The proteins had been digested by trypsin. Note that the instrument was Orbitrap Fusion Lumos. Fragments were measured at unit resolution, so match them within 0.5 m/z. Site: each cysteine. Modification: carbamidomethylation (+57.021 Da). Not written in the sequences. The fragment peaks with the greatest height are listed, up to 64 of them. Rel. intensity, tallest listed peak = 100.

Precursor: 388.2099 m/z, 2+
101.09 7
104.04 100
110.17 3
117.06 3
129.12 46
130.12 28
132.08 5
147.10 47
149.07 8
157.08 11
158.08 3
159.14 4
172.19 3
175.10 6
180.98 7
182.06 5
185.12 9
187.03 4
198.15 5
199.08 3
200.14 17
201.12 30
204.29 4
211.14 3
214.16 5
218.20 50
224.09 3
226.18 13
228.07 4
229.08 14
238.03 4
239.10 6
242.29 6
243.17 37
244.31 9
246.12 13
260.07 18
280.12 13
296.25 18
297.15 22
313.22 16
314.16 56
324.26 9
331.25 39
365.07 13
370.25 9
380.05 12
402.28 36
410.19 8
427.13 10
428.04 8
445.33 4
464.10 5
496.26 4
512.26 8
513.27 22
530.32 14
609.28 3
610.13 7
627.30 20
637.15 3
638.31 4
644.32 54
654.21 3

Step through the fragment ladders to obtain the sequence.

At charge 2+, a precursor m/z of 388.2099 gives a neutral mass of 774.405 Da.

y ladder from the C-terminus, baseline water + proton = 19.018:
y1 147.10: +128.08 = K/Q
y2 218.20: +71.10 = A
y3 331.25: +113.05 = L/I
y4 402.28: +71.03 = A
y5 530.32: +128.04 = K/Q
y6 644.32: +114.00 = N
What is left from the last y ion to MH+: 131.09 = M

Reading the b ions from the N-terminus, with a proton (1.007) as the start:
b2 246.12: +245.11 = a gap consistent with M + N
b4 445.33: +199.21 = a gap consistent with A + K/Q
(MH+ - H2O) less the final b ion: 312.07 = possibly R + R

Match = MNQALAK, mass (calc.) = 774.406 Da. The masses do not tell L from I or K from Q, so that choice is not read from the ladders.

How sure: 99%
Labelled peaks: 129.12 -> y1-18, 147.10 -> y1, 200.14 -> y2-18, 218.20 -> y2, 228.07 -> b2-18, 229.08 -> b2-17, 246.12 -> b2, 313.22 -> y3-18, 331.25 -> y3, 402.28 -> y4, 427.13 -> b4-18, 445.33 -> b4, 513.27 -> y5-17, 530.32 -> y5, 644.32 -> y6